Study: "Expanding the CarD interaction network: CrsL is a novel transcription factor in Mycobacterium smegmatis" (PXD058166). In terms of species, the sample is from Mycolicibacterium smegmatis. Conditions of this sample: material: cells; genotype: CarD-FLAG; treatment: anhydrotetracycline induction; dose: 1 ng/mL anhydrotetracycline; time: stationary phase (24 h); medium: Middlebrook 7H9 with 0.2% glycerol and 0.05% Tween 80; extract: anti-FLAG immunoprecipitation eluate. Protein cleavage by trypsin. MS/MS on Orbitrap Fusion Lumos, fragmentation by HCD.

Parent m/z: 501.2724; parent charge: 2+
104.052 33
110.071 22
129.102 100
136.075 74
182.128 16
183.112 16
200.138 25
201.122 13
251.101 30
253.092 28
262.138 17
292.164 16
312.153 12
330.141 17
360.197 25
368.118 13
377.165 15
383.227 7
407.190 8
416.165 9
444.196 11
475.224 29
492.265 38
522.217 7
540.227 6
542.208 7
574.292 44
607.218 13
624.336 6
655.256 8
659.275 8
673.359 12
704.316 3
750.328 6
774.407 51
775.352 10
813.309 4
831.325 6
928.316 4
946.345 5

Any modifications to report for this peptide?
No modification to report.

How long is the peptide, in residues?
Number of residues: 10.

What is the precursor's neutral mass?
Computed: 1000.530 Da. Method: (m/z − 1.00728) × 2.

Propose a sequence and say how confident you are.
QVTVVDAGGR, 99%

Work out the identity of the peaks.
360.197 y4, 475.224 y5, 574.292 y6, 673.359 y7, 774.407 y8, 312.153 b3-NH3, 624.336 b6-H2O, 200.138 a2, 492.265 precursor-H2O++

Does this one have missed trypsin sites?
No.